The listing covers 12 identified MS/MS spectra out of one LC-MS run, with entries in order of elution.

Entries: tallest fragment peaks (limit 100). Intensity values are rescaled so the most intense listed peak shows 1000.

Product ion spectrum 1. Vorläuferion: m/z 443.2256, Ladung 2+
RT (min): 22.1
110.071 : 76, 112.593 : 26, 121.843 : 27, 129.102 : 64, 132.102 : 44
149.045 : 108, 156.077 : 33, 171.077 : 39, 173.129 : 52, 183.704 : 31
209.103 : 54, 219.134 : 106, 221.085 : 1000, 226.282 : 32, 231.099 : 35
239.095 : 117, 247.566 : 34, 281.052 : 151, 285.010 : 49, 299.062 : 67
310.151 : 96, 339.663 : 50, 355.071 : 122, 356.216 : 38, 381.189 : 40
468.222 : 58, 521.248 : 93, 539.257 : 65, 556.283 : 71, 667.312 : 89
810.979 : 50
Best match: TAHASAQSL
Estimated confidence: very strong, 99%
Mass error: +1.6 ppm; Organism: Homo sapiens
Peak identities: 110.071 immonium H, 132.102 y1, 219.134 y2, 310.151 b3, 381.189 b4, 468.222 b5, 521.248 b6-H2O, 539.257 b6, 667.312 b7

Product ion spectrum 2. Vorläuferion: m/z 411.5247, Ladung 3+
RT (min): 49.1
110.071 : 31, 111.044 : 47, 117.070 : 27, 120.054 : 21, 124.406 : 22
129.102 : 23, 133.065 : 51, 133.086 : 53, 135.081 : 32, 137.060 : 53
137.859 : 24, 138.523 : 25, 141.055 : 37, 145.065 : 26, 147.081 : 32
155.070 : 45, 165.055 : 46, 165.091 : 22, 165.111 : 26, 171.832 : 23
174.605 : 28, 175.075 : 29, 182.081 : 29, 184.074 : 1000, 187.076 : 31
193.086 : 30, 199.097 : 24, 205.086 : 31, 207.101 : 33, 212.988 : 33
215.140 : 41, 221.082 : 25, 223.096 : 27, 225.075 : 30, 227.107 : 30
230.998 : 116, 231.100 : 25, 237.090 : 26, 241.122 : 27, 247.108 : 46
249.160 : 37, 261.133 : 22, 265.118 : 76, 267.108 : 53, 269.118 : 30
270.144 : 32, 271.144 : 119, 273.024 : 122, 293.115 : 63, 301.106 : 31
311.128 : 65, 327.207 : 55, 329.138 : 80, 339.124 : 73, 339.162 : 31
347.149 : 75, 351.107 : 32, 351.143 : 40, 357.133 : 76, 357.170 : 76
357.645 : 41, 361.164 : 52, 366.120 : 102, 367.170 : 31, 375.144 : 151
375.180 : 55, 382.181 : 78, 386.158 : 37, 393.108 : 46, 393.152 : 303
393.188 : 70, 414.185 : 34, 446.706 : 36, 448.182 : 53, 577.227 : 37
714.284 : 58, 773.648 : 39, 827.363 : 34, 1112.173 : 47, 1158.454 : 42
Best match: LEYIHEHEY
Estimated confidence: strong, 90%
Mass error: +1.1 ppm; Organism: Homo sapiens
Peak identities: 110.071 immonium H, 182.081 y1, 215.140 a2, 293.115 y2-H2O, 311.128 y2, 357.645 y5++, 393.188 b6++, 414.185 y6++, 448.182 y3, 577.227 y4, 714.284 y5, 827.363 y6

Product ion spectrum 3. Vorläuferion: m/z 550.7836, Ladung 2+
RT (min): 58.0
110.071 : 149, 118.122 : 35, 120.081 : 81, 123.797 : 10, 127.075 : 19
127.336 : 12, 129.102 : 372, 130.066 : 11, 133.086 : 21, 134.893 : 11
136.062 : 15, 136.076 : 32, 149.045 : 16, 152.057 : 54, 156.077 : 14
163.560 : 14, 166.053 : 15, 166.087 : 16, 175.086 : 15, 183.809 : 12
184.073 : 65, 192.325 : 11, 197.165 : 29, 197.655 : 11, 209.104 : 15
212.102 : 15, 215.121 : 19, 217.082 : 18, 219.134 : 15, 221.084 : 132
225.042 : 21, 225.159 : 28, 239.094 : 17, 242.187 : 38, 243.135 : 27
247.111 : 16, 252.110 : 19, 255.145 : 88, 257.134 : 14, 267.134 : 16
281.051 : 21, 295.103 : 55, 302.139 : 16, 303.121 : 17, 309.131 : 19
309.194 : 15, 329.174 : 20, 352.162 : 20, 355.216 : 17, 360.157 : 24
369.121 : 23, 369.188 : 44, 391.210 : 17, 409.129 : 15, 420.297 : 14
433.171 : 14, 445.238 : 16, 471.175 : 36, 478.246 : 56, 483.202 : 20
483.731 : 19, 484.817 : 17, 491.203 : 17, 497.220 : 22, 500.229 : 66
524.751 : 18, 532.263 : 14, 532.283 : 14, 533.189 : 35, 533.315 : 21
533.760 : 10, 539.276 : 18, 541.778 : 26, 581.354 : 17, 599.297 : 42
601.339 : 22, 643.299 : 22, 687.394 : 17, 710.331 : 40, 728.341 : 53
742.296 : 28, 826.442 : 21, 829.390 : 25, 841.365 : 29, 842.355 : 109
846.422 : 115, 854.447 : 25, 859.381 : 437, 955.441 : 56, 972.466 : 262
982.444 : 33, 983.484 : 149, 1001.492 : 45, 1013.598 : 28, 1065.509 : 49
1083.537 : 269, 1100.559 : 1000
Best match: KLMEVMNHV
Estimated confidence: very strong, 99%
Mass error: +0.7 ppm; Organism: Homo sapiens
Peak identities: 110.071 immonium H, 225.159 b2-NH3, 242.187 b2, 255.145 y2, 352.162 y3-NH3, 355.216 b3-H2O, 360.157 internal-MEV, 369.188 y3, 483.202 y4-NH3, 483.731 b8-NH3++, 491.203 internal-MEVM, 500.229 y4, 541.778 precursor-H2O++, 599.297 y5, 601.339 b5, 710.331 y6-H2O, 728.341 y6, 829.390 b7-NH3, 841.365 y7-H2O, 842.355 y7-NH3, 846.422 b7, 859.381 y7, 955.441 y8-NH3, 972.466 y8, 983.484 b8, 1100.559 precursor

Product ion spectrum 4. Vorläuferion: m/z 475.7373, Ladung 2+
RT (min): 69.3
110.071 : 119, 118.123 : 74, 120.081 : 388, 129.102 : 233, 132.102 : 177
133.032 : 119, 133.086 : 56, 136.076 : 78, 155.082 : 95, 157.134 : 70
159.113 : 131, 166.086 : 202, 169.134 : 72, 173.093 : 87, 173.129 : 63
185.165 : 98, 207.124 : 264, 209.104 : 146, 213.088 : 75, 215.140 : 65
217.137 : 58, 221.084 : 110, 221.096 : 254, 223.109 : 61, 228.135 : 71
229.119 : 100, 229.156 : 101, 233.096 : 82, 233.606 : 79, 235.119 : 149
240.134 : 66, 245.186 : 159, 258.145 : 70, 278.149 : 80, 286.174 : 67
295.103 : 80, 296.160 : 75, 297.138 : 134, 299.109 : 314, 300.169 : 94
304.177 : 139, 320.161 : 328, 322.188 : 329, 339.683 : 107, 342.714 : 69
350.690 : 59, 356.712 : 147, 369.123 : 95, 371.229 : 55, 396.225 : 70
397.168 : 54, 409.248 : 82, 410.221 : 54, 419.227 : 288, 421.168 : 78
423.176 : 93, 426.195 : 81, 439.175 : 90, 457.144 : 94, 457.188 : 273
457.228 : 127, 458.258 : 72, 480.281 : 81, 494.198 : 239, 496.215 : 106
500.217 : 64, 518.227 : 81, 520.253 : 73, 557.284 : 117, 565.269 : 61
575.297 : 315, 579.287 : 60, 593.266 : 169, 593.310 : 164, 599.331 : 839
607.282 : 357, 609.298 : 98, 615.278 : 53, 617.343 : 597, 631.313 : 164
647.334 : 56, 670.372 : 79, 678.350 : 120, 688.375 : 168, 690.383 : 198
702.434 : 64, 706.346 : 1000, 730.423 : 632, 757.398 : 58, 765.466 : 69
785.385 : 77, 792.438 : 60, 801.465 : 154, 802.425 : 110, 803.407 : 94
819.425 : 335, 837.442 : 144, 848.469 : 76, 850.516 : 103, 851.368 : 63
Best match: MEKELPGF
Estimated confidence: strong, 90%
Mass error: +2.3 ppm; Organism: Homo sapiens
Peak identities: 120.081 immonium F, 166.086 y1, 223.109 y2, 233.096 a2, 320.161 y3, 410.221 y7++, 500.217 b4-H2O, 518.227 b4, 631.313 b5, 690.383 y6, 785.385 b7, 819.425 y7

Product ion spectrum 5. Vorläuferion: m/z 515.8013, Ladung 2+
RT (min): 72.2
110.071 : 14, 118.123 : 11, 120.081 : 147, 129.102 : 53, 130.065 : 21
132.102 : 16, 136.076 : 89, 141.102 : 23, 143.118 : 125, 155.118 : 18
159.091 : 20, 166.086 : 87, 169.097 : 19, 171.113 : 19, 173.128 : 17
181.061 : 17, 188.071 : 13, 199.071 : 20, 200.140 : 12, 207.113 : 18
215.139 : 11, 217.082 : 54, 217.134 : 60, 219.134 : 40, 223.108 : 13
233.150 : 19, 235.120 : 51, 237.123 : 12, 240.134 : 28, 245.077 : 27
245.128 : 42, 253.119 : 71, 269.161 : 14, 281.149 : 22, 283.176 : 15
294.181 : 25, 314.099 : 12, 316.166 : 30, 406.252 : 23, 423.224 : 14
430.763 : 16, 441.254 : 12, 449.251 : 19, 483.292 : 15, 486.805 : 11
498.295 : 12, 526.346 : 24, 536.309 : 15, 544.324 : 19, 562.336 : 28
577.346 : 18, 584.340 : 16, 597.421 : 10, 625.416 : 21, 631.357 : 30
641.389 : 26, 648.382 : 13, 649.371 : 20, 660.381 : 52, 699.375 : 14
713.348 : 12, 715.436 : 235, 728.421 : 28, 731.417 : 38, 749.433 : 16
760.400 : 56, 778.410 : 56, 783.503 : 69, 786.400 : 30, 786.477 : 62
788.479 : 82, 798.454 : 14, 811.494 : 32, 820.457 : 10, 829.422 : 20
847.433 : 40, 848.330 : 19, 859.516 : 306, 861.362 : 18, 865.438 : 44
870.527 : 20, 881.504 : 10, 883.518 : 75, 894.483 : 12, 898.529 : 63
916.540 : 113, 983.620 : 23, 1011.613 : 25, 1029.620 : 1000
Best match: FPAPGKTVTL
Estimated confidence: very strong, 99%
Mass error: +2.1 ppm; Organism: Homo sapiens
Peak identities: 120.081 immonium F, 132.102 y1, 215.139 y2-H2O, 217.134 a2, 233.150 y2, 245.128 b2, 316.166 b3, 441.254 b9-H2O++, 699.375 b7, 715.436 y7, 786.477 y8, 798.454 b8, 883.518 y9
Probably mixed in: GLAKRVWSL, 2+, precursor 515.31. Ions: 171.113 b2, 219.134 y2, 526.346 b5, 625.416 b6, 660.381 y5, 788.479 y6, 811.494 b7, 859.516 y7, 898.529 b8

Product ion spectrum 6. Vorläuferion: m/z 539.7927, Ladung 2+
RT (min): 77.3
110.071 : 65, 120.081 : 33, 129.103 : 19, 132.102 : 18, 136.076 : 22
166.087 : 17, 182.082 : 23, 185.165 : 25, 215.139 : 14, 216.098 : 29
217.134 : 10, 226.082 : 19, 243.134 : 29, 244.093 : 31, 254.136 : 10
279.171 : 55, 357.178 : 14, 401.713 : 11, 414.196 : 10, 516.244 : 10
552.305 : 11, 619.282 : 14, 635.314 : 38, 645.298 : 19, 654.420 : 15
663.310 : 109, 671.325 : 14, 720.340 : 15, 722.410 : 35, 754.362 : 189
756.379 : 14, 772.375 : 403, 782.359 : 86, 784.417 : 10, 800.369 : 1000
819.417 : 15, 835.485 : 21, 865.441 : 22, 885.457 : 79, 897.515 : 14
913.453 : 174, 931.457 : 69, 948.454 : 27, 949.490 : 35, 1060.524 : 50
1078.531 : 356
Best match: NELGIKELY
Estimated confidence: strong, 90%
Mass error: +0.2 ppm; Organism: Homo sapiens
Peak identities: 136.076 immonium Y, 182.082 y1, 216.098 a2, 226.082 b2-H2O, 244.093 b2, 357.178 b3, 414.196 b4, 552.305 y4, 722.410 y6, 784.417 b7, 835.485 y7, 897.515 b8

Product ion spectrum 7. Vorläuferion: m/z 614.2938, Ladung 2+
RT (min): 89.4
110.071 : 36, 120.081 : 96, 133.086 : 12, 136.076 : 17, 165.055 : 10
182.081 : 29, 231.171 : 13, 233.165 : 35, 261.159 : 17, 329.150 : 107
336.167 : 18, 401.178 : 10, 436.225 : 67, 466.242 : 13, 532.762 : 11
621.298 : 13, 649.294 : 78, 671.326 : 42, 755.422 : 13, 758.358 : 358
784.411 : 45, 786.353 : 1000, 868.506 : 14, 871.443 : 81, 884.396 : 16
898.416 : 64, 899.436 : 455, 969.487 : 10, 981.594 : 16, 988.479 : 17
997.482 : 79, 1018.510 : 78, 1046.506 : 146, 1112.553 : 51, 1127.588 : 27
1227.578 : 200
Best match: DERTFHIFY
Estimated confidence: very strong, 99%
Mass error: +0.8 ppm
Peak identities: 110.071 immonium H, 120.081 immonium F, 136.076 immonium Y, 182.081 y1, 233.165 internal-IF-CO, 261.159 internal-IF, 329.150 y2, 401.178 b3, 621.298 a5, 649.294 b5, 758.358 a6, 786.353 b6, 871.443 a7, 899.436 b7, 1018.510 a8, 1046.506 b8, 1112.553 y8, 1227.578 precursor

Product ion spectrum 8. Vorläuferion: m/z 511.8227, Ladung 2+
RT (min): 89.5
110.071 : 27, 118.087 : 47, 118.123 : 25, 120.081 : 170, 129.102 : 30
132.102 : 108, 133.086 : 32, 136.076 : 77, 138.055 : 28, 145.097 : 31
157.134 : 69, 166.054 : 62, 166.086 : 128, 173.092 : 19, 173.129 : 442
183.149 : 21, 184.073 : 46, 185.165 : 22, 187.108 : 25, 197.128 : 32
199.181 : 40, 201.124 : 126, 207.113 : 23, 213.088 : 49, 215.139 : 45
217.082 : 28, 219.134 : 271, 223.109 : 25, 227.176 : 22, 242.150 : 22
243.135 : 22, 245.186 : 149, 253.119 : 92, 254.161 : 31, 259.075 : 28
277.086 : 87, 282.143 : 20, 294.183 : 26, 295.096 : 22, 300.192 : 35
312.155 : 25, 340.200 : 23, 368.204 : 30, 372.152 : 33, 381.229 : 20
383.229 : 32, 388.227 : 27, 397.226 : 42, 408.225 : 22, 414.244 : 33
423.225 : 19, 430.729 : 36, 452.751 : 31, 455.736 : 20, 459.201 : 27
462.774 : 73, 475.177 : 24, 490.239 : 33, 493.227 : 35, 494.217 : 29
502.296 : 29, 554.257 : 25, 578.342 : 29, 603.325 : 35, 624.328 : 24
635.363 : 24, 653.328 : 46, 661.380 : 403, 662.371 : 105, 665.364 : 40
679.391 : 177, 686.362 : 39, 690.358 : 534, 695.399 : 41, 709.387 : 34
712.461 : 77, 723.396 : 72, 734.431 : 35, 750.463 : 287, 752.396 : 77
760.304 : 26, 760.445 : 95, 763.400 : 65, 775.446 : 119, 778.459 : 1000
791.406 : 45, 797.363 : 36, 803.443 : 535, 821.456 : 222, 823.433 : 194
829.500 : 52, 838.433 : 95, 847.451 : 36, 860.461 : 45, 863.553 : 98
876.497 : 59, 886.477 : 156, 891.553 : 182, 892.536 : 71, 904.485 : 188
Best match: RPNPITVIL
Estimated confidence: very strong, 99%
Mass error: +2.4 ppm; Organism: Homo sapiens
Peak identities: 132.102 y1, 227.176 y2-H2O, 245.186 y2, 254.161 b2, 340.200 b6++, 368.204 b3, 578.342 b5, 661.380 b6-H2O, 679.391 b6, 750.463 a7, 760.445 b7-H2O, 778.459 b7
Probably mixed in: SLGRFEITV, 2+, precursor 511.29. Ions: 118.087 y1, 201.124 b2, 219.134 y2, 414.244 b4, 690.358 b6, 803.443 b7, 821.456 y7, 904.485 b8

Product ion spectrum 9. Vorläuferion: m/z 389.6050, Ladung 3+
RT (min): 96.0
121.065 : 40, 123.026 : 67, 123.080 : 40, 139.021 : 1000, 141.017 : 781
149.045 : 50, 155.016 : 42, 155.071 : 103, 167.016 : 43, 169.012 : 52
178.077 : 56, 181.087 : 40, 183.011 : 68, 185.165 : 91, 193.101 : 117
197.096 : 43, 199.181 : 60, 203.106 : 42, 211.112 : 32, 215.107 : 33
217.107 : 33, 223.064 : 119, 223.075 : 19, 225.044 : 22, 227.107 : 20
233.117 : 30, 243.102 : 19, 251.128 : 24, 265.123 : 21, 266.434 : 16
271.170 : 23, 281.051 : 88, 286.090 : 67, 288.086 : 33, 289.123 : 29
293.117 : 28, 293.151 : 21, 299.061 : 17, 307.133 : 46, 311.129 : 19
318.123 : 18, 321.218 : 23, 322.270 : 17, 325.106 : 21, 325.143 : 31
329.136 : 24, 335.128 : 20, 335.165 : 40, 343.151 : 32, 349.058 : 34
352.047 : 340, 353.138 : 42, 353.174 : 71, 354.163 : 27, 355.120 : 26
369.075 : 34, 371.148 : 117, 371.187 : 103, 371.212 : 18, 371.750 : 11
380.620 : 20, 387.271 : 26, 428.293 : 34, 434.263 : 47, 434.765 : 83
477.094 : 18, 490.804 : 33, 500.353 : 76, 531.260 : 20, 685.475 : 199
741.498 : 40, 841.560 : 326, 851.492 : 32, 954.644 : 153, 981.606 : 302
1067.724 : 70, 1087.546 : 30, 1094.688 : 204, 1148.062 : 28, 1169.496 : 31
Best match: VLIGVGKLLRV
Estimated confidence: strong, 90%
Mass error: +1.8 ppm; Organism: Homo sapiens
Peak identities: 185.165 a2, 387.271 y3, 500.353 y4, 685.475 y6, 841.560 y8, 954.644 y9, 1067.724 y10

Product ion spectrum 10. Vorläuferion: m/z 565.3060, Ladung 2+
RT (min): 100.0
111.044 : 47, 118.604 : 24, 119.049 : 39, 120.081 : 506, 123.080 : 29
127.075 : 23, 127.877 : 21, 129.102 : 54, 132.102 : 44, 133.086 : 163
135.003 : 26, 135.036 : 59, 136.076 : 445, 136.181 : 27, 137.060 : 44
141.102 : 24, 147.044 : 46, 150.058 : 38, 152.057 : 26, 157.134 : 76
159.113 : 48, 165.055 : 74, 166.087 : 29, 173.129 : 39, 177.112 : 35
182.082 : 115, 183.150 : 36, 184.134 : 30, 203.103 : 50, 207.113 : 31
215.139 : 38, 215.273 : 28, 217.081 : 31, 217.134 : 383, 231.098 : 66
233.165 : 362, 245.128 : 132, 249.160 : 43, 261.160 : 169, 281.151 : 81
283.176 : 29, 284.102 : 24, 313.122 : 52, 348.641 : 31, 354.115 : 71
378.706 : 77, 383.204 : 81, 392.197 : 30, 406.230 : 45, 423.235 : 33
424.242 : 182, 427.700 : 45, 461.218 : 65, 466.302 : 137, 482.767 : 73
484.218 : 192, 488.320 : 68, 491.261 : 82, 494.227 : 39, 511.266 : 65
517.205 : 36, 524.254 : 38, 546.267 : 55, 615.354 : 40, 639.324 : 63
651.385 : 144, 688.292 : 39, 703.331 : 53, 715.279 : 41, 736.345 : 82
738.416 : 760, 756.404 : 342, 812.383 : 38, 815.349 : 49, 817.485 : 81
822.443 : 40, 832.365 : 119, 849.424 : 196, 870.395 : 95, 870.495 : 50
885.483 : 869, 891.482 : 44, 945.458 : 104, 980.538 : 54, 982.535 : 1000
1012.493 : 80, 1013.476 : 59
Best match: FPFSYTRVL
Estimated confidence: very strong, 99%
Mass error: +0.6 ppm; Organism: Homo sapiens
Peak identities: 120.081 immonium F, 132.102 y1, 136.076 immonium Y, 217.134 a2, 245.128 b2, 392.197 b3, 461.218 b4-H2O, 482.767 y8-H2O++, 488.320 y4, 651.385 y5, 738.416 y6, 885.483 y7, 982.535 y8

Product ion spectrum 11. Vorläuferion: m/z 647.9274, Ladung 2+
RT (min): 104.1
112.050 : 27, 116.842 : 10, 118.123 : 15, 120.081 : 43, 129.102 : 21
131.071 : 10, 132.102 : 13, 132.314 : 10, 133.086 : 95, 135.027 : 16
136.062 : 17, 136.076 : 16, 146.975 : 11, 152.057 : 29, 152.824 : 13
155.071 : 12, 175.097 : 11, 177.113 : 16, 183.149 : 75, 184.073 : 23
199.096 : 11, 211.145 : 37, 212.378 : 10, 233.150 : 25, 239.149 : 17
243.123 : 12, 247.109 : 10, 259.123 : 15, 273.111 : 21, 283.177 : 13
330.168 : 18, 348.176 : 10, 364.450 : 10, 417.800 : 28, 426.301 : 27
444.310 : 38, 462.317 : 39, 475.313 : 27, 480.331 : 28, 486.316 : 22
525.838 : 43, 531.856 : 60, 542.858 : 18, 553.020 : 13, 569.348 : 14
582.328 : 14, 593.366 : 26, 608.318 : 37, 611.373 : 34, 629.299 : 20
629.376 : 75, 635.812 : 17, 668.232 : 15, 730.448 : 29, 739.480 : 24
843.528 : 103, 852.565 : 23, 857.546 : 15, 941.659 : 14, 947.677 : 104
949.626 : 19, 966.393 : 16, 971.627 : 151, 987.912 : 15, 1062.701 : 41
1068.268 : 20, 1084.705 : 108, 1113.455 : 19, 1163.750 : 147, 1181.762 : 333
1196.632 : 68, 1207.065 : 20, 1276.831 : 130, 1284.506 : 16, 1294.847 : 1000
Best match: LPIKLRLIDTL
Estimated confidence: very strong, 99%
Mass error: +1.4 ppm; Organism: Homo sapiens
Peak identities: 132.102 y1, 183.149 a2, 211.145 b2, 233.150 y2, 330.168 y3-H2O, 348.176 y3, 417.800 b7++, 486.316 y8++, 531.856 b9++, 542.858 y9++, 730.448 y6, 843.528 y7, 947.677 b8, 971.627 y8, 1062.701 b9, 1084.705 y9, 1163.750 b10, 1181.762 y10, 1294.847 precursor

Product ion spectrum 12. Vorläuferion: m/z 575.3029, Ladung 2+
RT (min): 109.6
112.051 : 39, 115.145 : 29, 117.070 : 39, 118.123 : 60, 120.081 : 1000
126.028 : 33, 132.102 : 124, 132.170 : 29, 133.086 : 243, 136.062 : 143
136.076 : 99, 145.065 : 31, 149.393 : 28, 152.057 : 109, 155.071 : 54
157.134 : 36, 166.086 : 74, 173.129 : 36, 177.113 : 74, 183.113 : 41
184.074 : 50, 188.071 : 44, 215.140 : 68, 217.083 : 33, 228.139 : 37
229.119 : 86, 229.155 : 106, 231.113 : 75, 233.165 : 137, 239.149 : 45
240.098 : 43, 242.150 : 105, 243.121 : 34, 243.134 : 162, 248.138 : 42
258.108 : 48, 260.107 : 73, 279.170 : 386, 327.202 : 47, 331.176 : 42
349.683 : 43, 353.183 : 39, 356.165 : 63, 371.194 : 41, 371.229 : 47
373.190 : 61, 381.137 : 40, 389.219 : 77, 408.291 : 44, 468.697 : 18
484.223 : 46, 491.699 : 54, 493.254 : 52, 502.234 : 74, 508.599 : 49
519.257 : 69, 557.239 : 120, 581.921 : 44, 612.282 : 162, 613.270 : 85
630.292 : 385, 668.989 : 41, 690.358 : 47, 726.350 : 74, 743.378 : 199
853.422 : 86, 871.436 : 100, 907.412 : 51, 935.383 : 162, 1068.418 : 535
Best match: QMIEQIQFI
Estimated confidence: very strong, 99%
Mass error: +1.1 ppm; Organism: Homo sapiens
Peak identities: 120.081 immonium F, 132.102 y1, 215.140 internal-IE-CO, 240.098 internal-EQ-H2O, 242.150 internal-QI, 243.134 internal-IE, 258.108 internal-EQ, 260.107 b2, 279.170 y2, 353.183 internal-IEQ-H2O, 356.165 b3-NH3, 371.194 internal-IEQ, 373.190 b3, 389.219 y3-H2O, 484.223 b4-H2O, 502.234 b4, 612.282 b5-H2O, 613.270 b5-NH3, 630.292 b5, 726.350 b6-NH3, 743.378 b6, 853.422 b7-H2O, 871.436 b7

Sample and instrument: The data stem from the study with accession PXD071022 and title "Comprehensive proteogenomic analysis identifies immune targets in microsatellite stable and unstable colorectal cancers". Sample origin: Homo sapiens. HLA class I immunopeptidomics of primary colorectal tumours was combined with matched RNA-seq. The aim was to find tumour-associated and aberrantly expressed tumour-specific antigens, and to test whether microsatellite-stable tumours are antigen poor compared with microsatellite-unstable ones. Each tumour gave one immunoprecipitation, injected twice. Conditions of this sample: material: primary tumor tissue (rectum); clinical group: rectum adenocarcinoma; extract: HLA class I peptides (W6/32 immunoprecipitation). Protease digestion: not performed. Spectra were acquired on Orbitrap Ascend.